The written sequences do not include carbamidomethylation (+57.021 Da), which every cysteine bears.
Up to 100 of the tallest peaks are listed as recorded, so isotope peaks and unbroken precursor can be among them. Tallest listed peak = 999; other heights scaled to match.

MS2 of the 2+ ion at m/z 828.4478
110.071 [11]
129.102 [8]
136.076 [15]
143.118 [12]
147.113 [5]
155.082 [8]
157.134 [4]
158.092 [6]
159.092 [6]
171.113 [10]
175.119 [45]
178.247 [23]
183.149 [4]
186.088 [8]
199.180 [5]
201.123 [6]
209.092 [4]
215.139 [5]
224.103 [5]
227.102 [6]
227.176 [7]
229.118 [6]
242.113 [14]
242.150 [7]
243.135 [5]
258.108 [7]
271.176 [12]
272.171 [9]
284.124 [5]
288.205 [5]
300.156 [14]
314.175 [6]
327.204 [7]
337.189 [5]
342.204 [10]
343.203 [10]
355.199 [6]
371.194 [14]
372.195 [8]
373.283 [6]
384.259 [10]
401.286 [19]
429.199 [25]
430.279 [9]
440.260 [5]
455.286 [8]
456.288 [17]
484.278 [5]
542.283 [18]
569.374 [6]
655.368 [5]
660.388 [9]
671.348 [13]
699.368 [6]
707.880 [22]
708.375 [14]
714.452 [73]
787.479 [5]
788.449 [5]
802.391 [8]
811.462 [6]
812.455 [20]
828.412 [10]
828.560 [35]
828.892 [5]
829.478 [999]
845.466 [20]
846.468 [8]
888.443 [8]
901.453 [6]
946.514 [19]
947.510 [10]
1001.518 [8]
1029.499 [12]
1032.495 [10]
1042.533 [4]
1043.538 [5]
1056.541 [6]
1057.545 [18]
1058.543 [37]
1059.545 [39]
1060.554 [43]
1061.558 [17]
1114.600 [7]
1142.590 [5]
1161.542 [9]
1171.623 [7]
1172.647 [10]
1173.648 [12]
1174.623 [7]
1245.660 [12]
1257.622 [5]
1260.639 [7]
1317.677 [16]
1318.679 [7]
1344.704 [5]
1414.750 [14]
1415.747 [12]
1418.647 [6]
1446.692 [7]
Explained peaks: {"143.118": "a2", "158.092": "y1-NH3", "171.113": "b2", "175.119": "y1", "224.103": "internal PGS-H2O", "242.113": "internal PGS", "242.150": "b3", "271.176": "y2-NH3", "288.205": "y2", "355.199": "internal PGSI", "430.279": "y4", "660.388": "y6", "699.368": "y14-NH3²⁺", "707.880": "y14²⁺", "708.375": "y14²⁺ isotope", "788.449": "y7", "845.466": "y8", "846.468": "y8 isotope", "946.514": "y9", "947.510": "y9 isotope", "1042.533": "y10-H2O", "1043.538": "y10-NH3", "1060.554": "y10", "1061.558": "y10 isotope", "1173.648": "y11", "1317.677": "y13", "1318.679": "y13 isotope", "1414.750": "y14", "1415.747": "y14 isotope"}
Interpretation: GLAPGSINTGQMVAALR
Probability correct: 0.99
Formula: C70H122N22O22S | Precursor error: -0.9 ppm | Bonds covered: 12 of 16 | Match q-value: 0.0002 | Measured neutral mass: 1654.881 Da

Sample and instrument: The biological source of the sample is Moorella thermoacetica ATCC 39073. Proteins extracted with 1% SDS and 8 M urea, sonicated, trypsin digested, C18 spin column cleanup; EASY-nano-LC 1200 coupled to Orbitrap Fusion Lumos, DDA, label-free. Recorded for this sample: strain: ATCC 39073. The protease used was trypsin. Acquired on Orbitrap Fusion Lumos with HCD.